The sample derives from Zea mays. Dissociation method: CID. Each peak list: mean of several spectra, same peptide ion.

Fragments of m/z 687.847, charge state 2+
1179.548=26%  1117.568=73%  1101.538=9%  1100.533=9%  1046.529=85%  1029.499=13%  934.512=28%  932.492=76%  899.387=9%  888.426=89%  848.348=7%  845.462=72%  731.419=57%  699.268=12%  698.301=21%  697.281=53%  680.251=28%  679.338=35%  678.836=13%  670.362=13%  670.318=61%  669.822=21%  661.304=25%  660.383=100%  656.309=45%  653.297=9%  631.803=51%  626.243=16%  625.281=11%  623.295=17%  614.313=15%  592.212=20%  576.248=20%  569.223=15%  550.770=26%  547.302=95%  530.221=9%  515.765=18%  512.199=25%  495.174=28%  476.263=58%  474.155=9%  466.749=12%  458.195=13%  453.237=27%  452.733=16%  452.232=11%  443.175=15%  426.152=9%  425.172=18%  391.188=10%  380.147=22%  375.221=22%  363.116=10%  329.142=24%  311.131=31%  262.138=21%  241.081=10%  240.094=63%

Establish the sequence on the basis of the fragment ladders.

Charge 2+ and m/z 687.847 put the neutral mass of the precursor at 1373.679 Da.

y-ion series, C-terminus onward, starting at 19.018 (water plus a proton):
y2 262.138: +243.120 = possibly D + K, or G + W, or R + S (order not shown)
y3 375.221: +113.083 = L/I
y4 476.263: +101.042 = T
y5 547.302: +71.039 = A
y6 660.383: +113.081 = L/I
y7 731.419: +71.036 = A
y8 845.462: +114.043 = N
y9 932.492: +87.030 = S
y10 1046.529: +114.037 = N
y11 1117.568: +71.039 = A
Delta mass, final y ion to intact peptide (MH+): 257.12 = possibly A + W, or E + K, or E + Q (order not shown)

b ladder (N-terminus first), start = proton (1.007):
b 329.142: +328.135 = an open gap
b 443.175: +114.033 = N
b 530.221: +87.046 = S

So far the sequence reads (257.12 Da)ANSNALATL(243.120 Da), with masses in place of the unread parts. Leu and Ile weigh the same, so both are written L.

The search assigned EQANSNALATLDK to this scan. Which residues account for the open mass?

257.12: EQ, 257.101 by calculation
243.120: DK, 243.122 by calculation
The whole peptide comes to 1373.679 Da, against 1373.679 measured.

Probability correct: 0.99
Peak assignments: y(6) = 660.383, y(5) = 547.302, y(10) = 1046.529, y(9) = 932.492, y(11) = 1117.568, y(8) = 845.462, b(2)-H2O = 240.094, y(4) = 476.263, y(7) = 731.419, b(7)-H2O = 697.281, b(3)-H2O = 311.131, y(11)-NH3++ = 550.770, b(5)-H2O = 512.199, b(3) = 329.142, y(3) = 375.221, y(2) = 262.138, b(4)-H2O = 425.172, b(6)-H2O = 626.243, b(4) = 443.175, y(12)-H2O++ = 614.313, y(10)-NH3 = 1029.499, prec-H2O++ = 678.836, y(9)++ = 466.749, b(2)-NH3 = 241.081, b(4)-NH3 = 426.152, y(11)-NH3 isotope = 1101.538, y(11)-NH3 = 1100.533, b(5) = 530.221